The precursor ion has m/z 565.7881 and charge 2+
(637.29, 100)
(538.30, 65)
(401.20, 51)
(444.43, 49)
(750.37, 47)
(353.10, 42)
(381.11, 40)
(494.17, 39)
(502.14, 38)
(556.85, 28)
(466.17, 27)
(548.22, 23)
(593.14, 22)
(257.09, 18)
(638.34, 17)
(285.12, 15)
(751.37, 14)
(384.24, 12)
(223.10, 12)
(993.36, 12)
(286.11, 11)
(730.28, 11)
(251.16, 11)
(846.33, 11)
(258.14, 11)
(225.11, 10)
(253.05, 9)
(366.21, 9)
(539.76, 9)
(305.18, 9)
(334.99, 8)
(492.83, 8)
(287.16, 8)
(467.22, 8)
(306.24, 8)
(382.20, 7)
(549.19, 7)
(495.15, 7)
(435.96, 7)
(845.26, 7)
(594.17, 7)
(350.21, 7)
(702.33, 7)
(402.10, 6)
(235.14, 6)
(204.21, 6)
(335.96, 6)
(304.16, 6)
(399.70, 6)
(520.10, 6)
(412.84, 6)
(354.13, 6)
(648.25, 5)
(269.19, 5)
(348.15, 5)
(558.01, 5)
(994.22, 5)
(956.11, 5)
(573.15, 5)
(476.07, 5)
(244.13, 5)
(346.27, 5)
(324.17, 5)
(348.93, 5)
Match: GADHIVHPER (prob. 0.99)
PTMs: none
Chemical formula: C48H75N17O15
Calculated mass: 1129.5629 Da
Mass error: -1.1 ppm
Explained intensity: 67%
Bond coverage: 7 of 9
Source protein: Ktr system potassium uptake protein C (ktrC, P39760)
Position in protein: 113-122
Species: Bacillus subtilis
Peptide ends: one end was not made by the enzyme
Fragment assignments:
mz,ion
637.29,y5
538.30,y4
401.20,y3
444.43,y7++
750.37,y6
353.10,a4
381.11,b4
494.17,b5
502.14,y8++
556.85,precursor-H2O++
466.17,a5
593.14,b6
638.34,y5 M+1
751.37,y6 M+1
384.24,y3-NH3
730.28,b7
492.83,y8-H2O++
382.20,b4 M+1
495.15,b5 M+1
594.17,b6 M+1
702.33,a7
402.10,y3 M+1
304.16,y2
244.13,b3

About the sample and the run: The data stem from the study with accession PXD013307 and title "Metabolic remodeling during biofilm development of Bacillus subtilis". The sample originates from Bacillus subtilis subsp. subtilis NCIB 3610 = ATCC 6051 = DSM 10. Conditions of this sample: strain: NCIB 3610; material: pellicle biofilm cells; time: 32 h. The sample was digested using trypsin. Fragmentation was carried out by HCD. Fragments were measured at unit resolution, so match them within 0.5 m/z.